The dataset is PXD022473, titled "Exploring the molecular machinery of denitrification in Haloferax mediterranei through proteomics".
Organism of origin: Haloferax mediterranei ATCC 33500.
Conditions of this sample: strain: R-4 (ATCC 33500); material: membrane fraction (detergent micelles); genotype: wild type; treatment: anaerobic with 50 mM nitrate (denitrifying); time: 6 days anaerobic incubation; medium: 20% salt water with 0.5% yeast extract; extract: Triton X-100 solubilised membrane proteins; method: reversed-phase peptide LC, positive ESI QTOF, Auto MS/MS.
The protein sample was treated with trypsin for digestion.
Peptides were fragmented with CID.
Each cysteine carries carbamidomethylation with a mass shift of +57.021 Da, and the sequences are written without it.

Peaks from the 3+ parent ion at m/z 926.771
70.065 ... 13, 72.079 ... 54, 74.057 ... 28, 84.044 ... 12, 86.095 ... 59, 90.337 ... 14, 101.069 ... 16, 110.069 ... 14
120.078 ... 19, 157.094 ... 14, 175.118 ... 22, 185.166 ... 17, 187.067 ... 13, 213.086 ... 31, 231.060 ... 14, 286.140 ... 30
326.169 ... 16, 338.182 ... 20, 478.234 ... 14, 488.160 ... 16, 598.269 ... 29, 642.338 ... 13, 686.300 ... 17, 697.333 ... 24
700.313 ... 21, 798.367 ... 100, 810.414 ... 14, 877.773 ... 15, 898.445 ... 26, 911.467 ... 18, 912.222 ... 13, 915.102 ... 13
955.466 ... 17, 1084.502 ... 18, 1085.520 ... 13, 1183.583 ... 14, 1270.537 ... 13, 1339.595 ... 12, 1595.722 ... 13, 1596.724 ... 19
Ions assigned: 175.118 is y1 +R, 338.182 is y2 +Y, 598.269 is y4 +EM, 697.333 is y5 +V, 810.414 is y6 +L, 911.467 is y7 +T, 1270.537 is y10 +DDE, 1595.722 is y13 +PDI, 798.367 is y13++, 700.313 is b7, 898.445 is b9 +VV, 955.466 is b10 +G, 1084.502 is b11 +E, 1183.583 is b12 +V, 185.166 is a2, 213.086 is int PD, 231.060 is int DD, 286.140 is int VGE, 326.169 is int EVP, 70.065 is immonium P, 72.079 is immonium V, 84.044 is immonium E-H2O, 86.095 is immonium L/I, 1596.724 is y13 isotope
Ranked matches: {"VLDEDGAVVGEVPDIDDETLVEMYR": "99%"}
PTMs: none | Molecular formula: C119H188N28O46S | Backbone bonds with an ion: 12 of 24 | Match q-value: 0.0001 | Organism: Haloferax mediterranei | Precursor neutral mass: 2777.291 Da